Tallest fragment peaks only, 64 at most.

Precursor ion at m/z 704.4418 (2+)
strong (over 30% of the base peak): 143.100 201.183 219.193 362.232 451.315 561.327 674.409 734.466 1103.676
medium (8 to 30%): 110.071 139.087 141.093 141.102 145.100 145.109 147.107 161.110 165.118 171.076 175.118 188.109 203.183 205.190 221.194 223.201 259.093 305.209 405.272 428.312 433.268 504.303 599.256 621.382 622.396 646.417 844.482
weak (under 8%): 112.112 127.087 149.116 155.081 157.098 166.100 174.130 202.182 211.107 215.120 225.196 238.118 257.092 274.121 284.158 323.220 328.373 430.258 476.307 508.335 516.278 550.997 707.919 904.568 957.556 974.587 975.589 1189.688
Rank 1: (itraq8)-GAAGLP(ox)GLK(itraq8) [75%]
Neutral mass: 1406.869 Da
Peak identities:
* 451.32 = y1 +K(itraq8)
* 734.47 = y4 +P(ox)GL
* 904.57 = y6 +GL
* 362.23 = b1 +(itraq8)-G
* 433.27 = b2 +A
* 504.30 = b3 +A
* 561.33 = b4 +G
* 674.41 = b5 +L
* 844.48 = b7 +P(ox)G
* 957.56 = b8 +L
* 405.27 = a2
* 476.31 = a3
* 646.42 = a5
* 284.16 = internal GLP(ox)
* 305.21 = whole tag

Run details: Organism of origin: Ctenopharyngodon idella. Grass carp were immunised with a targeted-epitope gene vaccine against Vibrio mimicus and the host proteome was compared with a control using iTRAQ labelling. The samples were the same as those used for RNA sequencing. Proteolytic enzyme: trypsin. MS instrument: Q Exactive.